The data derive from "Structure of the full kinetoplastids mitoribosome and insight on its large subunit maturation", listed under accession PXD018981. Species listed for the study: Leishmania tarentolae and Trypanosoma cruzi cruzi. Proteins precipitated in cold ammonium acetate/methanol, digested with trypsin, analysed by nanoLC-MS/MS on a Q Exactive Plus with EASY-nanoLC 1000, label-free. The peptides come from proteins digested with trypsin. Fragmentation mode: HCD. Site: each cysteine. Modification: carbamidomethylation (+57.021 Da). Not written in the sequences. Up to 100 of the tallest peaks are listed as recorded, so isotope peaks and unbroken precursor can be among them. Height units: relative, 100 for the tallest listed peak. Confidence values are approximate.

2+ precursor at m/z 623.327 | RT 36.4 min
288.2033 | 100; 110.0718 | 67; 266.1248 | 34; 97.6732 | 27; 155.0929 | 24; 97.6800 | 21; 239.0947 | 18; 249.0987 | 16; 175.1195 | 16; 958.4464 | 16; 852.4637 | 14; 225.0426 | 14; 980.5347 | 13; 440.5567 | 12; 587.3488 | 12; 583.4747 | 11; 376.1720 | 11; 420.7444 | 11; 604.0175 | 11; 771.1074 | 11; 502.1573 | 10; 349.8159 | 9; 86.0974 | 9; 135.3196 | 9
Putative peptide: HQQHQLADLR
Chance of being right: 0.99
Modifications: none
Monoisotopic mass: 1244.6374 Da
Explained intensity: 62%
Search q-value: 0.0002
Protein: CCHC-type domain-containing protein (LtaPh_3328900, A0A640KSM6)
Position in protein: 279-288
Neutral mass: 1244.639 Da
Explained peaks: 86.0974 immonium L/I; 110.0718 immonium H; 175.1195 y1+; 249.0987 b2-NH3+; 266.1248 b2+; 288.2033 y2+; 376.1720 b3-H2O+; 587.3488 y5+; 852.4637 y7+; 958.4464 b8+; 980.5347 y8+